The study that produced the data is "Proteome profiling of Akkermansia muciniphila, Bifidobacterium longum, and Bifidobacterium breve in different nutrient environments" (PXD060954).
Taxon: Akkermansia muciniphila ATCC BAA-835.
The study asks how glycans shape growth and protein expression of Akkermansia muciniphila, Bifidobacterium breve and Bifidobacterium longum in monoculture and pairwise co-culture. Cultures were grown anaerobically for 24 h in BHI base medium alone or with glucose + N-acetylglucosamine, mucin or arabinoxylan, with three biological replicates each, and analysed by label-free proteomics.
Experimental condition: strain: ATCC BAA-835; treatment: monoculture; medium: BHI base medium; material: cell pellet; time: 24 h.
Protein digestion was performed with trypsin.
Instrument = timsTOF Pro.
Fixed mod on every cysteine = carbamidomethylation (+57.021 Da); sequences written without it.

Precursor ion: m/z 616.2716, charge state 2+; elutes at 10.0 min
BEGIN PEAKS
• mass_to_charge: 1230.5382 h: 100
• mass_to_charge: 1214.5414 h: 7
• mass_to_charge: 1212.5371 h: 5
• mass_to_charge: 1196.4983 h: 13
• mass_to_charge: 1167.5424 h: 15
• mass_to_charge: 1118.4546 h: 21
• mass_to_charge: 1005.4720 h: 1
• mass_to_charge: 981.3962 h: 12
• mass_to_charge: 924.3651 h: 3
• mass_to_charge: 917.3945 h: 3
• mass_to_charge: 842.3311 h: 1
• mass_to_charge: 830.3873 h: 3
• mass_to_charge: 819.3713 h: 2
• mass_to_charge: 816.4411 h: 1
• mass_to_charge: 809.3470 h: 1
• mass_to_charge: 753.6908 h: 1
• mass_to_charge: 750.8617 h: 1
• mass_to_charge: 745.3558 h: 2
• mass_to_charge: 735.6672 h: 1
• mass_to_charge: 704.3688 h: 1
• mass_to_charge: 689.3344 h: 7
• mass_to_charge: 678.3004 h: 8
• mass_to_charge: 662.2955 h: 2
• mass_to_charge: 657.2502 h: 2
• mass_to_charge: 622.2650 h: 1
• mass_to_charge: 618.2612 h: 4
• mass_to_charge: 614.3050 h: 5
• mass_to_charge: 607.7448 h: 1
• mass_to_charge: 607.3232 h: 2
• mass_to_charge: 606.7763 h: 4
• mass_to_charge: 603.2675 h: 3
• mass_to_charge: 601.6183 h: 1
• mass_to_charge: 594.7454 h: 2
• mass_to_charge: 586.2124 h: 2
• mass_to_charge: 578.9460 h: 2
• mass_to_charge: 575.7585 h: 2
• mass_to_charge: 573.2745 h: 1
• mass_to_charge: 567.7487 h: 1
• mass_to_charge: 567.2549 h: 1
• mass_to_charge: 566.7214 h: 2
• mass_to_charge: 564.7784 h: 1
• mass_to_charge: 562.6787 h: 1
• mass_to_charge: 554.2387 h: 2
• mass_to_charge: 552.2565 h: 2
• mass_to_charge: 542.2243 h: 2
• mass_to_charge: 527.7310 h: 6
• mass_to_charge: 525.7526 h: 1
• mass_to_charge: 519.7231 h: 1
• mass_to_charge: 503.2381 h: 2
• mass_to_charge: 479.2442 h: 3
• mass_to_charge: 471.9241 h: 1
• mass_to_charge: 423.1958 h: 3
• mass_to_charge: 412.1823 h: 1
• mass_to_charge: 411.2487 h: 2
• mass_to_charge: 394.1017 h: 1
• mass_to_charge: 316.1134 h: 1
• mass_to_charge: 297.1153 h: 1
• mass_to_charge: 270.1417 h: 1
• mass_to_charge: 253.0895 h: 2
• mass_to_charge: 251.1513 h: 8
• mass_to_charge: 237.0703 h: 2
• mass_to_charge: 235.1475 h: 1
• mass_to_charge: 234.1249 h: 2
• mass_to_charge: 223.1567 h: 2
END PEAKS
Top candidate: LHGDMPQM(ox)MR (confidence 0.55); LHGDMPQMM(ox)R (confidence 0.45)
The fragments leave the site open.
Source protein: RNA helicase (Amuc_0452, B2UNH8); Organism: Akkermansia muciniphila; Precursor neutral mass: 1230.529 Da
Fragment annotation (best match):
  223.1567 a2+
  251.1513 b2+
  423.1958 b4+
  554.2387 b5+
  614.3050 y5-CH4SO+
  678.3004 y5+
  809.3470 y6+
  917.3945 y8-CH4SO+
  924.3651 y7+
  981.3962 y8+
  1118.4546 y9+